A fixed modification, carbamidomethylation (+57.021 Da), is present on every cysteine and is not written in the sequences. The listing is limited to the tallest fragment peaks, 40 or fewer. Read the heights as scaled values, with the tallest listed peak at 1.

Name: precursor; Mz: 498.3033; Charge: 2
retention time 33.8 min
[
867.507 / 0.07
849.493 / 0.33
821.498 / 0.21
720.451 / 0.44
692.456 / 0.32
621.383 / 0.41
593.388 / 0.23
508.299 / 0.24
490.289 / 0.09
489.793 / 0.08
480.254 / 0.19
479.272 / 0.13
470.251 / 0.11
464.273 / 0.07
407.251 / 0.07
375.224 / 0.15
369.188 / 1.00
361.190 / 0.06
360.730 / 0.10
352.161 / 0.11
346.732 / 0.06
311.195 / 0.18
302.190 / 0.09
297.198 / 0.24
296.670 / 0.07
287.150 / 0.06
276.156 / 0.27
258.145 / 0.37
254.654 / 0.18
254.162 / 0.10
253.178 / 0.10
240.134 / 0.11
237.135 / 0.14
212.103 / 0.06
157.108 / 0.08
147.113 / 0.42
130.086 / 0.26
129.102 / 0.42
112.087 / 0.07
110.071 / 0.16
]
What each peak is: 147.113 is y1 +K, 276.156 is y2 +E, 375.224 is y3 +V, 407.251 is b3 +RLH, 508.299 is b4 +T, 254.654 is b4²⁺, 621.383 is b5 +I, 311.195 is b5²⁺, 720.451 is b6 +V, 360.730 is b6²⁺, 849.493 is b7 +E, 129.102 is y1-H2O, 130.086 is y1-NH3, 258.145 is y2-H2O, 490.289 is b4-H2O, 302.190 is b5-H2O²⁺, 593.388 is a5, 692.456 is a6, 821.498 is a7, 489.793 is parent-NH3²⁺, 110.071 is Imm-H, 112.087 is Imm-R-NH3
Best candidate: RLHTIVEK (very strong)
Mods: none | Elemental formula: C44H78N14O12 | Theoretical neutral mass: 994.5924 Da | Mass error: -0.3 ppm | Source protein: ATP-dependent protease ATPase subunit HslU (hslU, A0A857DI80) | Protein's organism: Dehalobacter restrictus | Measured neutral mass: 994.592 Da | Order taken from the database: R1-H3

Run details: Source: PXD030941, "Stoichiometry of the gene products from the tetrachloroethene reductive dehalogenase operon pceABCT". Organism: Dehalobacter restrictus. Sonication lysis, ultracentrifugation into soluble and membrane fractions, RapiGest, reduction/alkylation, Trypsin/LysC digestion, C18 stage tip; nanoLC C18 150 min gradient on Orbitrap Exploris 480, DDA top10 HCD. Proteins were subjected to digestion with trypsin. Fragmentation was carried out by HCD, with Orbitrap Exploris 480 as the instrument.